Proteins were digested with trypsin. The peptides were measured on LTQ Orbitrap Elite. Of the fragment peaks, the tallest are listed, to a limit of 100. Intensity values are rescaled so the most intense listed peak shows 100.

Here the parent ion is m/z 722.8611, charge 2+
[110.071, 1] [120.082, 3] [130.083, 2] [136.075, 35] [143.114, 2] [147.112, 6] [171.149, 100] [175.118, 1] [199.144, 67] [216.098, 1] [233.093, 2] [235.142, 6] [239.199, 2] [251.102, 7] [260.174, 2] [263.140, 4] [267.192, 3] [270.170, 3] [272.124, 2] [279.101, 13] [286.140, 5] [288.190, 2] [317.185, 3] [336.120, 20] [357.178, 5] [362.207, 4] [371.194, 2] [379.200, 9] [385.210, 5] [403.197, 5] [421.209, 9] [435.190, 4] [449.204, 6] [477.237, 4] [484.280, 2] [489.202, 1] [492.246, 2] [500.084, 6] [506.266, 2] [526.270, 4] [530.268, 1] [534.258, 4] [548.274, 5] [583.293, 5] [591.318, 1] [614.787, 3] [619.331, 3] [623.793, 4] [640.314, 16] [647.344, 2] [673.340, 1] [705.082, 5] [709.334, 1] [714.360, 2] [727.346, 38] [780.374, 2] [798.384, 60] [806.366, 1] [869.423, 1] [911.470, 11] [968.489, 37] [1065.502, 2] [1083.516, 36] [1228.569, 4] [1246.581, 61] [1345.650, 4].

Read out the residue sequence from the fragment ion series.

At charge 2+, a precursor m/z of 722.8611 gives a neutral mass of 1443.708 Da.

Starting from water plus a proton (19.018), the y series reads from the C-terminus:
y1 147.112: +128.094 = K
y3 379.200: +232.088 = perhaps M + T (order unknown)
y4 526.270: +147.070 = F
y5 583.293: +57.023 = G
y6 640.314: +57.021 = G
y7 727.346: +87.032 = S
y8 798.384: +71.038 = A
y9 911.470: +113.086 = L/I
y10 968.489: +57.019 = G
y11 1083.516: +115.027 = D
y12 1246.581: +163.065 = Y
y13 1345.650: +99.069 = V
MH+ minus the last y ion: 99.06 = V

b series (read from the N-terminus; start 1.007, a proton):
b2 199.144: +198.137 = a gap consistent with V + V
b3 362.207: +163.063 = Y
b4 477.237: +115.030 = D
b5 534.258: +57.021 = G
b6 647.344: +113.086 = L/I

The steps fix VVYDGLASGGF{232.088}K, where a mass stands for residues that they leave open. L stands for leucine or isoleucine, which have the same mass.

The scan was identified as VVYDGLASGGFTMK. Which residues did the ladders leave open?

Gap 232.088 -> TM (232.088)
Whole peptide: calculated 1443.707 Da, measured 1443.708.

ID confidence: 0.99
Explained peaks:
120.082,imm. F
136.075,imm. Y
147.112,y1
171.149,a2
199.144,b2
216.098,ASG internal
251.102,YD-CO internal
263.140,VY internal
279.101,YD internal
286.140,DGL internal
336.120,YDG internal
357.178,DGLA internal
362.207,b3
379.200,y3
435.190,VYDG internal
449.204,YDGL internal
477.237,b4
526.270,y4
534.258,b5
583.293,y5
614.787,y12-H2O²⁺
623.793,y12²⁺
640.314,y6
647.344,b6
709.334,y7-H2O
727.346,y7
780.374,y8-H2O
798.384,y8
911.470,y9
968.489,y10
1065.502,y11-H2O
1083.516,y11
1228.569,y12-H2O
1246.581,y12
1345.650,y13